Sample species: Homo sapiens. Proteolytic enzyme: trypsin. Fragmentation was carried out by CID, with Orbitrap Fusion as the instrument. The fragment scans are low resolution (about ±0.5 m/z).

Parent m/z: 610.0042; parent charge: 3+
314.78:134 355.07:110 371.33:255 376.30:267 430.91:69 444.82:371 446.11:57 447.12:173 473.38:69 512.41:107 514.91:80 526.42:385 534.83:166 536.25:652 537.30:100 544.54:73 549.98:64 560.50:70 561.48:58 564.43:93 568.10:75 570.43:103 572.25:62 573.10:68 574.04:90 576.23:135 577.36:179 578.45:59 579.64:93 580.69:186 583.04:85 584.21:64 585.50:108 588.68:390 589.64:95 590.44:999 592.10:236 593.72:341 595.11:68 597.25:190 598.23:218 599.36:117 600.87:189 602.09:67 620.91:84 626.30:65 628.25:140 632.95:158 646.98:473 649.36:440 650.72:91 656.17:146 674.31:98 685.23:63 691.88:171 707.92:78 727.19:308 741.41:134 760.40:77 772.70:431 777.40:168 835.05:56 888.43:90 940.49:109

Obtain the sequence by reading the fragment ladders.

Converting the precursor at m/z 610.0042 (3+) to neutral mass gives 1826.991 Da.

y series from the C-terminal end, starting value H2O + H+ (19.018):
y1 376.30: +357.28 = K(+229.16)
y2 536.25: +159.95 = C(+57.02)
y3 649.36: +113.11 = L/I
y4 777.40: +128.04 = Q
y5 940.49: +163.09 = Y
Step from the final y ion to the whole peptide (MH+): 887.51 = an open gap

We read the b series from the N-terminus, starting from a proton (1.007):
b? 628.25: +627.24 = an open gap
b? 741.41: +113.16 = L/I
b? 888.43: +147.02 = F

So far the sequence reads [627.24 Da]LFYQLC(cam)K(tmt), with masses in place of the unread parts. Read L as L or I.

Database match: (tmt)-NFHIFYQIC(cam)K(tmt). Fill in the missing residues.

The gap of 627.24 is (tmt)-NFH, calculated 627.333.
Peptide mass: 1826.991 Da (calculated).

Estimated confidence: 99%
Identified fragments: {"314.78": "b3++", "371.33": "b4++", "376.30": "y1", "444.82": "b5++", "526.42": "b6++", "536.25": "y2", "537.30": "y2 isotope", "544.54": "y6++", "590.44": "b7++", "600.87": "y7++", "628.25": "b3", "646.98": "b8++", "649.36": "y3", "727.19": "b9++", "741.41": "b4", "760.40": "y4-NH3", "777.40": "y4", "888.43": "b5", "940.49": "y5"}